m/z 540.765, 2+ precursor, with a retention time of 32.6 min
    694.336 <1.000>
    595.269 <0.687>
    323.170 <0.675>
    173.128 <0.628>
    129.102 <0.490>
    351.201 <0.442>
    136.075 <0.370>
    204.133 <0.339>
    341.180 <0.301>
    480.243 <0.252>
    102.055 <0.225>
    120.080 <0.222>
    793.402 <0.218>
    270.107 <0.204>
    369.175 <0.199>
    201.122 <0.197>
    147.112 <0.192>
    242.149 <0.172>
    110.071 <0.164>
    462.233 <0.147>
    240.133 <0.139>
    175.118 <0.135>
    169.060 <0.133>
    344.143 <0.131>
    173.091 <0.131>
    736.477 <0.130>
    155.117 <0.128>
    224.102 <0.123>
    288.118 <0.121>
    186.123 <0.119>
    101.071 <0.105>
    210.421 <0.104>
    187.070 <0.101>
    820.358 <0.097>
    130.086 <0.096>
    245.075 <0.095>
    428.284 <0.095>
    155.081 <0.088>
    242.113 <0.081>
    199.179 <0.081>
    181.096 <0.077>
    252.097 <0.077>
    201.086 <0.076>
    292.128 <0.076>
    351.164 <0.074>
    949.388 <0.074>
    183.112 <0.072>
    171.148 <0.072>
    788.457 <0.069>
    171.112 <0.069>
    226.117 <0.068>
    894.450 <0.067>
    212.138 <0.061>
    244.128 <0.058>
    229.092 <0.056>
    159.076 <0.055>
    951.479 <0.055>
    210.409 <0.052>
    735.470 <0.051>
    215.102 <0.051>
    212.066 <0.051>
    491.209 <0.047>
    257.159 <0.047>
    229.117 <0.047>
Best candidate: EGTVVDEFGK (confidence 99%)
Molecular formula: C47H73N11O18
Matched intensity: 61%
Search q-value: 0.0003
Observed mass: 1079.515 Da
Peak labels:
* 147.112 = y1
* 204.133 = y2
* 351.201 = y3
* 480.243 = y4
* 595.269 = y5
* 694.336 = y6
* 793.402 = y7
* 894.450 = y8
* 951.479 = y9
* 187.070 = b2
* 288.118 = b3
* 129.102 = y1-H2O
* 130.086 = y1-NH3
* 186.123 = y2-H2O
* 462.233 = y4-H2O
* 169.060 = b2-H2O
* 270.107 = b3-H2O
* 369.175 = b4-H2O
* 102.055 = a1
* 159.076 = a2
* 173.128 = int TV-CO
* 183.112 = int TV-H2O
* 201.122 = int TV
* 215.102 = int VD
* 245.075 = int DE
* 344.143 = int VDE
* 491.209 = int VDEF
* 120.080 = immonium F

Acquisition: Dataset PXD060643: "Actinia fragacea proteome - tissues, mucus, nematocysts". Source organism: Actinia fragacea. The sample: extract: SDT buffer protein extract, trypsin digest. Peptides were generated by digestion with trypsin. The mass spectrometer used for acquisition was Q Exactive HF.